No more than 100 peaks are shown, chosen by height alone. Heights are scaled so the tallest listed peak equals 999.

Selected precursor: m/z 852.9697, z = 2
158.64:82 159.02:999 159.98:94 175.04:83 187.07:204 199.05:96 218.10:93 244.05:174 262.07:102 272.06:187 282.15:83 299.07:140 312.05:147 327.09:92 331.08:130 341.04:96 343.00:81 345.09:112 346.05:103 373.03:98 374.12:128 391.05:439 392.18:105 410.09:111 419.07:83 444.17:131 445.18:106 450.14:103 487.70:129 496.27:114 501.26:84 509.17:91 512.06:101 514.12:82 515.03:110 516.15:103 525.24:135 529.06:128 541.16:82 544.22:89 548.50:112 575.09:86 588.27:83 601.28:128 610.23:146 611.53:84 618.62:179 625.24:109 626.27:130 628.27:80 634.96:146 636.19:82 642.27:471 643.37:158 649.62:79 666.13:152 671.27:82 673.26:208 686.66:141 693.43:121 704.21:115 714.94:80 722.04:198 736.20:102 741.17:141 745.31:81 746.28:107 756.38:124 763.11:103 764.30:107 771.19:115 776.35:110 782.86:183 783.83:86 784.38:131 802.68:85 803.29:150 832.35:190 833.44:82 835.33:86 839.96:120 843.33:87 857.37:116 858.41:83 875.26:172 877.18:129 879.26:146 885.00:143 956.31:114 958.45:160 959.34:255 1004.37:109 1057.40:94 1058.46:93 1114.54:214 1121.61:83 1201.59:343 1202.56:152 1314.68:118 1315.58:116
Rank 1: FGWISGVTTNPTLLAK
P(correct): 99%
Could also be: none in contention
Formula: C80H125N19O22; Precursor error: +0.1 ppm; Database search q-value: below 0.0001
Peak labels: [(159.02, "Imm-W"), (187.07, "b2-H2O"), (218.10, "y2"), (331.08, "y3"), (373.03, "b3-H2O"), (391.05, "b3"), (392.18, "b3 iso1"), (444.17, "y4"), (601.28, "y12^2"), (642.27, "y6"), (643.37, "y6 iso1"), (649.62, "y13-NH3^2"), (756.38, "y7"), (857.37, "y8"), (958.45, "y9"), (1057.40, "y10"), (1114.54, "y11"), (1201.59, "y12"), (1202.56, "y12 iso1"), (1314.68, "y13"), (1315.58, "y13 iso1")]

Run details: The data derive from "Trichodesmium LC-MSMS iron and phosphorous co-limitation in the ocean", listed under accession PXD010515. The sample originates from Trichodesmium erythraeum IMS101. Experimental condition: strain: IMS101. Proteins were proteolysed with trypsin. Instrument | Orbitrap Fusion. Fragment masses are of low resolution, good to about 0.5 m/z.